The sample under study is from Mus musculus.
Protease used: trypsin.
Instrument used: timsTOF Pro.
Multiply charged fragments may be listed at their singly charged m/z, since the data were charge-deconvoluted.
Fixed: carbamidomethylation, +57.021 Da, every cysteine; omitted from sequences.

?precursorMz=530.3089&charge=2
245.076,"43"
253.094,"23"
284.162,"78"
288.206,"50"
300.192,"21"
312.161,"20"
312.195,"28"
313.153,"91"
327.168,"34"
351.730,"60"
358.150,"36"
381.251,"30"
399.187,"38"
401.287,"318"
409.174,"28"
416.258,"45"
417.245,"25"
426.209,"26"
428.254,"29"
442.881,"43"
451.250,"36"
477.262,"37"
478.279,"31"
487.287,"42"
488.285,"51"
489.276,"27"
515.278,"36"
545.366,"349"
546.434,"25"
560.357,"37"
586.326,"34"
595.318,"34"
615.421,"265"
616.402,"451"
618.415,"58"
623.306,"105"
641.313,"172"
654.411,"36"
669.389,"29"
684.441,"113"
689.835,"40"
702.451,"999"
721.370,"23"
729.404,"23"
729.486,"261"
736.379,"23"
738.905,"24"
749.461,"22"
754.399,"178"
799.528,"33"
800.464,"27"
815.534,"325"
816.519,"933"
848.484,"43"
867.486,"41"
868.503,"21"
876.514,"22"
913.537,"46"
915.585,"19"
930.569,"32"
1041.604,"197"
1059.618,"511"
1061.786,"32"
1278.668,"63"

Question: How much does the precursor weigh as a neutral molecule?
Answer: Computed: 1058.603 Da. Method: (m/z − 1.00728) × 2.

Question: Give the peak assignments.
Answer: 288.206: y2 +IR, 401.287: y3 +I, 615.421: y4 +K[hydroxyisobutyryl], 702.451: y5 +S, 351.730: y5²⁺, 815.534: y6 +L, 930.569: y7 +D, 245.076: b2 +ED, 684.441: y5-H2O, 913.537: y7-NH3, 641.313: b5-H2O, 754.399: b6-H2O, 867.486: b7-H2O

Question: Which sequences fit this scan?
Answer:
1. EDLSK[hydroxyisobutyryl]IIR [0.90]

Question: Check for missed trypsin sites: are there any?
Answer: No, none.

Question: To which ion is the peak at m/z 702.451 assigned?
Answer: m/z 702.451 corresponds to y5, i.e. the last 5 residues (SKIIR), charge 1+.

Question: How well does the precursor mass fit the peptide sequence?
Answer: Theoretical m/z = 530.3059, thus error = +5.7 ppm.

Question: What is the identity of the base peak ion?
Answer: The ion y5 gives the peak at m/z 702.451; it corresponds to the last 5 residues (SKIIR), charge 1+.